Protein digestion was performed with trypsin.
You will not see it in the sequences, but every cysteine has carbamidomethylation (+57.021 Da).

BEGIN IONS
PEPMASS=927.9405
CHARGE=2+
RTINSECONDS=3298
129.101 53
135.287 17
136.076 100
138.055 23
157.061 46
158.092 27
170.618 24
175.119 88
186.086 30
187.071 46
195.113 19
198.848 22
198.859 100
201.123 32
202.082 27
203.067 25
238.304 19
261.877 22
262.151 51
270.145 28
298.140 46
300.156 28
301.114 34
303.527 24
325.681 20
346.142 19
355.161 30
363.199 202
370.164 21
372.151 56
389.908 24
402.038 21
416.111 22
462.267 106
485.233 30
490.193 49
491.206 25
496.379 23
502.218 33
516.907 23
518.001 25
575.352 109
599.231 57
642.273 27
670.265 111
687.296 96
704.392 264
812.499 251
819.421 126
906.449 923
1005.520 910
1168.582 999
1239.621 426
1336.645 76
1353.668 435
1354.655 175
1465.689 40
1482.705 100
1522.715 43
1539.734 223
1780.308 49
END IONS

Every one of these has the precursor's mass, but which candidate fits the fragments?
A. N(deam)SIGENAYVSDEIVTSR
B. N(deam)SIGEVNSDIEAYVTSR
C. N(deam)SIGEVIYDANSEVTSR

A
Matched ions (b and y): 17 for A, 9 for B and 9 for C.

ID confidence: probable
Ions assigned: {"136.076": "Imm-Y", "158.092": "y1-NH3", "175.119": "y1", "186.086": "int. NA", "187.071": "int. GE", "201.123": "int. SI", "203.067": "b2", "262.151": "y2", "298.140": "b3-H2O", "300.156": "int. IGE", "301.114": "int. GEN", "355.161": "b4-H2O", "363.199": "y3", "372.151": "int. GENA", "462.267": "y4", "502.218": "b5", "575.352": "y5", "599.231": "b6-NH3", "670.265": "b7-NH3", "687.296": "b7", "704.392": "y6", "819.421": "y7", "906.449": "y8", "1005.520": "y9", "1168.582": "y10", "1239.621": "y11", "1336.645": "y12-NH3", "1353.668": "y12", "1465.689": "y13-NH3", "1482.705": "y13", "1522.715": "y14-NH3", "1539.734": "y14"}